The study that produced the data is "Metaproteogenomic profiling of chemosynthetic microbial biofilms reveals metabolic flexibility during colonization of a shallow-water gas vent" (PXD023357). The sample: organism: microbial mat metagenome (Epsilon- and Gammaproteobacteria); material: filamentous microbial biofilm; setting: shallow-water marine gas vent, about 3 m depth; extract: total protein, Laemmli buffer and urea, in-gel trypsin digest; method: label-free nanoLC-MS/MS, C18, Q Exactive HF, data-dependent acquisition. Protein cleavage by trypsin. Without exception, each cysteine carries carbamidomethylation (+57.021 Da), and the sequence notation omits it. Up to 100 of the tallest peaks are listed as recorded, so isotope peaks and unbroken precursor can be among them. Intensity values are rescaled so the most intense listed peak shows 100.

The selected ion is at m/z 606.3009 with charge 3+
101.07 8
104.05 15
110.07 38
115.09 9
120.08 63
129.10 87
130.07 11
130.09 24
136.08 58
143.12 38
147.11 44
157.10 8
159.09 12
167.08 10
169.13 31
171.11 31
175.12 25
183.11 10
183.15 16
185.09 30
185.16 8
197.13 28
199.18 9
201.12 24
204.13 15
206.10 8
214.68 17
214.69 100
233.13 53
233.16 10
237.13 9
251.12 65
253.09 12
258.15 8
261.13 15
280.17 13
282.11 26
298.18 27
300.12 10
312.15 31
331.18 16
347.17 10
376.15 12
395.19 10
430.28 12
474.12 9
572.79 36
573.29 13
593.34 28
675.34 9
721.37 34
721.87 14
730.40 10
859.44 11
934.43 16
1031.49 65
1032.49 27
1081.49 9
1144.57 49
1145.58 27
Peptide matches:
1) M[Oxidation]LDPSIIGDEHYAIAR	secure
Modifications: oxidation on M1
Error: -0.9 ppm
Matched intensity: 46%
Bond coverage: 9 of 15
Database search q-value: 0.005
Measured neutral mass: 1815.881 Da
Stretches of unproven order: M1-L2, P4-I6, G8-D9, A13-A15
Peak labels:
  1031.49 y9
  136.08 imm. Y
  233.13 a2
  1144.57 y10
  110.07 imm. H
  572.79 y10++
  721.37 y13++
  312.15 b3-CH4SO
  197.13 b2-CH4SO
  593.34 y5
  1032.49 y9 iso1
  1145.58 y10 iso1
  298.18 internal-PSI
  282.11 internal-DPS-H2O
  175.12 y1
  104.05 imm. M
  261.13 b2
  721.87 y13++ iso1
  573.29 y10++ iso1
  280.17 internal-PSI-H2O
  376.15 b3
  430.28 y4
  859.44 y7
  730.40 y6
  300.12 internal-DPS